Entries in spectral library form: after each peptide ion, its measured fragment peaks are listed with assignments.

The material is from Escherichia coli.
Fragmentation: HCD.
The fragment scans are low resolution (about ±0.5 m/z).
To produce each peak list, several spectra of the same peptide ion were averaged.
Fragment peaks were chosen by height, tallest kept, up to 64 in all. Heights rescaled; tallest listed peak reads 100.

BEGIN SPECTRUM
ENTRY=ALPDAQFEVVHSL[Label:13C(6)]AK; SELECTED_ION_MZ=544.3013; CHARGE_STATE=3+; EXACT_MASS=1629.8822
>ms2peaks
'201.12' '11' [y2-NH3]
'213.19' '37'
'215.14' '10'
'224.25' '15'
'267.17' '11'
'284.17' '19'
'337.28' '10' [y3]
'380.29' '9' [y7++]
'381.27' '20'
'394.28' '9'
'412.23' '25'
'424.31' '18' [y4]
'438.35' '18'
'476.62' '9'
'479.34' '11'
'483.18' '100' [y13+++]
'512.33' '9'
'518.45' '14' [y9++]
'521.32' '12'
'526.39' '9'
'535.42' '10'
'536.23' '10'
'538.26' '14'
'547.02' '10'
'556.01' '15'
'559.22' '12'
'560.36' '10'
'561.38' '32' [y5]
'573.63' '18'
'582.51' '11' [y10++]
'603.45' '11'
'609.45' '9'
'612.43' '10'
'617.62' '15'
'618.30' '17'
'620.36' '19'
'621.34' '9'
'648.44' '8'
'660.42' '31' [y6]
'667.35' '9'
'675.52' '23' [y12++]
'682.48' '11'
'688.36' '25'
'689.37' '10'
'715.19' '11'
'724.11' '73' [y13++]
'725.09' '11'
'759.51' '24' [y7]
'760.44' '11' [y7 13C]
'761.59' '59'
'787.45' '16'
'793.47' '10'
'838.50' '8'
'862.50' '9'
'872.59' '16'
'873.61' '9'
'874.57' '11'
'888.55' '25' [y8]
'889.48' '11' [y8 13C]
'890.56' '44'
'1035.59' '38' [y9]
'1036.63' '20' [y9 13C]
'1163.67' '9' [y10]
'1234.75' '9' [y11]
END SPECTRUM
How sure: 0.99

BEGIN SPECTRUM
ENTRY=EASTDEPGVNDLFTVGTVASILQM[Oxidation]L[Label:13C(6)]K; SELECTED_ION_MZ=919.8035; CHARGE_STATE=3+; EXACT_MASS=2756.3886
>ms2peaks
'201.07' '23' [b2]
'217.12' '23'
'245.12' '25'
'254.07' '26'
'286.21' '35'
'341.26' '25'
'353.14' '34'
'413.30' '43' [y3]
'449.27' '35'
'450.22' '29'
'468.14' '35'
'483.18' '74'
'485.30' '30'
'486.23' '29'
'530.23' '32'
'541.26' '57' [y4]
'562.36' '25'
'578.25' '36'
'590.44' '28'
'591.18' '42'
'596.22' '28'
'597.20' '32'
'615.10' '31'
'633.31' '42' [b6]
'654.53' '100' [y5]
'658.34' '23'
'729.30' '24'
'730.49' '29'
'733.19' '46'
'743.31' '29'
'789.54' '30'
'790.54' '64'
'826.42' '67'
'827.46' '35'
'828.41' '26'
'832.09' '25'
'846.07' '26'
'854.60' '57' [y7]
'861.64' '67'
'862.48' '30'
'886.47' '37' [b9]
'925.52' '92' [y8]
'926.57' '36' [y8 13C]
'927.38' '27'
'960.74' '25'
'984.51' '23'
'1000.40' '24' [b10]
'1024.65' '26' [y9]
'1028.37' '28'
'1061.63' '25'
'1083.56' '28'
'1115.44' '44' [b11]
'1116.50' '27' [b11 13C]
'1118.59' '28' [y21-H2O++]
'1126.70' '24'
'1182.69' '100' [y11]
'1183.66' '39' [y11 13C]
'1199.56' '24'
'1200.52' '24' [a12]
'1228.55' '45' [b12]
'1382.78' '23' [y13]
'1464.72' '24'
'1465.87' '40'
'1466.93' '23'
END SPECTRUM
How sure: 0.99

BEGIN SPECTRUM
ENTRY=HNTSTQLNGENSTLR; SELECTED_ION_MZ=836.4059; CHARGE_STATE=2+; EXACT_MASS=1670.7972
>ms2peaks
'207.08' '7'
'235.25' '18' [b2-NH3]
'239.14' '9'
'252.17' '53' [b2]
'253.11' '14'
'419.33' '13'
'420.73' '8'
'447.40' '26'
'448.66' '11'
'504.33' '16'
'509.38' '11'
'523.50' '8'
'526.06' '10'
'541.31' '8' [b5]
'548.26' '8'
'566.38' '7' [y10++]
'574.18' '9'
'590.33' '12' [y5]
'598.82' '11' [b11++]
'626.50' '9'
'633.69' '14'
'635.58' '7'
'639.27' '11'
'643.45' '9'
'661.50' '17'
'669.50' '8'
'679.64' '12'
'680.36' '9'
'685.94' '7'
'699.01' '8'
'702.49' '7'
'713.27' '11'
'719.44' '11' [y6]
'720.96' '12'
'722.10' '8'
'727.39' '7'
'737.52' '9'
'749.87' '7'
'775.39' '12'
'776.53' '19' [y7]
'777.58' '11' [y7 13C]
'782.45' '11' [b7]
'791.64' '7'
'792.40' '12'
'801.49' '13'
'806.08' '10'
'817.55' '23'
'818.55' '100'
'819.54' '61'
'827.68' '52' [p-H2O++]
'828.44' '18'
'890.49' '30' [y8]
'891.44' '8' [y8 13C]
'897.42' '7'
'986.47' '8'
'1003.59' '41' [y9]
'1131.63' '26' [y10]
'1232.79' '25' [y11]
'1319.70' '46' [y12]
'1320.77' '13' [y12 13C]
'1402.74' '27' [y13-H2O]
'1403.75' '8'
'1420.75' '74' [y13]
'1421.78' '39' [y13 13C]
END SPECTRUM
How sure: 0.99

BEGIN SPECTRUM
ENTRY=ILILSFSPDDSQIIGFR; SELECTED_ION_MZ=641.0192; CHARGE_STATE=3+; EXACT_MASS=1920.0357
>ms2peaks
'227.22' '82' [b2]
'232.20' '34'
'340.24' '28' [b3]
'347.14' '19'
'371.25' '20'
'379.37' '45' [y3]
'414.98' '20'
'427.19' '24'
'432.54' '19'
'453.30' '21' [b4]
'467.06' '17'
'476.28' '19'
'492.25' '100' [y4]
'493.23' '34' [y4 13C]
'502.49' '18'
'520.21' '18'
'524.98' '30'
'526.43' '17'
'543.26' '29'
'548.32' '24'
'556.35' '18'
'557.40' '38'
'558.46' '24'
'570.03' '30'
'574.44' '47' [y10++]
'600.29' '24'
'604.49' '26'
'605.50' '74' [y5]
'606.45' '22' [y5 13C]
'607.56' '31'
'612.54' '17'
'617.78' '30' [y11++]
'618.57' '43'
'625.36' '18'
'626.76' '29'
'628.60' '20'
'659.24' '30' [b12++]
'666.63' '30'
'675.52' '24'
'687.40' '22' [b6]
'690.98' '25'
'692.94' '29'
'700.54' '19'
'703.72' '26'
'732.80' '28'
'733.45' '23' [y6]
'739.48' '28'
'749.20' '29'
'753.10' '35'
'754.32' '41'
'756.58' '17' [b7-H2O]
'802.51' '47'
'805.52' '23'
'820.53' '22' [y7]
'821.75' '41'
'838.51' '22'
'850.52' '20'
'853.56' '21'
'935.84' '30' [y8]
'1050.51' '24' [y9]
'1113.80' '30'
'1130.49' '18'
'1147.60' '19' [y10]
'1216.72' '18'
END SPECTRUM
How sure: 0.99